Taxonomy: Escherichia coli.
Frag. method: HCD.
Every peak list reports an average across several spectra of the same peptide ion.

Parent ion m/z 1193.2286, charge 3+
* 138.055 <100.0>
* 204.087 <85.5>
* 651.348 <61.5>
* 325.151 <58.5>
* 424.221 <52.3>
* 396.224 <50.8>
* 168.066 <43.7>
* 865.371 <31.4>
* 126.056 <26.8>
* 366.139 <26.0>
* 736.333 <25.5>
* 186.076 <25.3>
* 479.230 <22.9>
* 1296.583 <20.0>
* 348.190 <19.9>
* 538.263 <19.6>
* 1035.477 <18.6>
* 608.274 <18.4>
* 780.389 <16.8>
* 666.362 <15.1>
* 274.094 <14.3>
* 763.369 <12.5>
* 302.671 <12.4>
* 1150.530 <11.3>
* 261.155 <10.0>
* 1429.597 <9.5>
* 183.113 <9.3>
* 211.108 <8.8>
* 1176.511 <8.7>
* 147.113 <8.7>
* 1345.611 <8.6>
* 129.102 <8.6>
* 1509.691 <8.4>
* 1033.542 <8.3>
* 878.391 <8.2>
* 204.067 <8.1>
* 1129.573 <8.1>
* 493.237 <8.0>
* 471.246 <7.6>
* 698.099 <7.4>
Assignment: Q[-17.0265]VNVNLELQQSSQNQVDSSSIFNGIEGAEMSNK
Est. probability: 90%
Could also be: n/a
Modified residues: cyclisation to pyroglutamate on Q1 | Molecular formula: C148H237N43O58S | Calculated monoisotopic mass: 3576.6638 Da | Matched intensity: 51% | Bonds covered: 15 of 32 | Order not fixed by the main ion series: Q1-V2, L8-I21, F22-N23, G24-I25, G27-A28
Peak assignments: {"y1": 147.113, "y2": 261.155, "y3": 348.190, "y4": 479.230, "y5": 608.274, "y7": 736.333, "y8": 865.371, "y10": 1035.477, "y12": 1296.583, "b2": 211.108, "b3": 325.151, "b4": 424.221, "b5": 538.263, "b6": 651.348, "b7": 780.389, "y1-H2O": 129.102, "b7-NH3": 763.369, "a2": 183.113, "a4": 396.224}